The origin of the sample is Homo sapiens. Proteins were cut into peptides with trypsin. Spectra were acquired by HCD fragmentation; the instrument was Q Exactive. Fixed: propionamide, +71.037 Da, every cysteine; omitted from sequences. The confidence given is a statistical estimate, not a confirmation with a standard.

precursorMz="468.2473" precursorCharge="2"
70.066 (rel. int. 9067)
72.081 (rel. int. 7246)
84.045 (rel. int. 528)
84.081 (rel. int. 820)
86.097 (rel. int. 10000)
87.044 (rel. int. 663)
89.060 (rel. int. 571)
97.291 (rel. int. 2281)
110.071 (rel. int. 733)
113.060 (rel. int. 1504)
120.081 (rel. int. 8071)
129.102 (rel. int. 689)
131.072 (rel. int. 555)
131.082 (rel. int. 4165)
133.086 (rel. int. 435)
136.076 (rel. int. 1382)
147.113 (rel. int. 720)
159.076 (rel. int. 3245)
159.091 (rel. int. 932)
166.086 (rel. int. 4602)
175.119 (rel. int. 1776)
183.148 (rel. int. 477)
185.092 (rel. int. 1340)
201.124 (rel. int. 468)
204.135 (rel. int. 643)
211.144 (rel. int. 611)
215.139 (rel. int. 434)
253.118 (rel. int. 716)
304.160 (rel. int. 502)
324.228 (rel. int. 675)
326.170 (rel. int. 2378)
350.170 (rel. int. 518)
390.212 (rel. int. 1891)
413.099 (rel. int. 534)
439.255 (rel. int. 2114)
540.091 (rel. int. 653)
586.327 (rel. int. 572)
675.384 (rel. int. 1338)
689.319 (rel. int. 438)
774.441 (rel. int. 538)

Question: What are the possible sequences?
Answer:
1. DPILFPSF (98%)

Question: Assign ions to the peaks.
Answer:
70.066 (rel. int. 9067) imm(P)
72.081 (rel. int. 7246) ?
84.045 (rel. int. 528) ?
84.081 (rel. int. 820) ?
86.097 (rel. int. 10000) imm(L/I)
87.044 (rel. int. 663) ?
89.060 (rel. int. 571) ?
97.291 (rel. int. 2281) ?
110.071 (rel. int. 733) ?
113.060 (rel. int. 1504) ?
120.081 (rel. int. 8071) imm(F)
129.102 (rel. int. 689) ?
131.072 (rel. int. 555) ?
131.082 (rel. int. 4165) ?
133.086 (rel. int. 435) ?
136.076 (rel. int. 1382) ?
147.113 (rel. int. 720) ?
159.076 (rel. int. 3245) ?
159.091 (rel. int. 932) ?
166.086 (rel. int. 4602) y1+
175.119 (rel. int. 1776) ?
183.148 (rel. int. 477) internal PI-CO
185.092 (rel. int. 1340) a2+
201.124 (rel. int. 468) ?
204.135 (rel. int. 643) ?
211.144 (rel. int. 611) internal PI
215.139 (rel. int. 434) ?
253.118 (rel. int. 716) y2+
304.160 (rel. int. 502) ?
324.228 (rel. int. 675) internal PIL
326.170 (rel. int. 2378) b3+
350.170 (rel. int. 518) y3+
390.212 (rel. int. 1891) ?
413.099 (rel. int. 534) ?
439.255 (rel. int. 2114) b4+
540.091 (rel. int. 653) ?
586.327 (rel. int. 572) b5+
675.384 (rel. int. 1338) ?
689.319 (rel. int. 438) ?
774.441 (rel. int. 538) ?

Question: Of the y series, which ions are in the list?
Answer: y1, y2 and y3.

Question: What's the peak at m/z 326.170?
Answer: m/z 326.170: b3+, the first 3 residues (DPI), charge 1+.

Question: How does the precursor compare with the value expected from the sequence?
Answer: Calc. m/z 468.2473, error 0.0 ppm.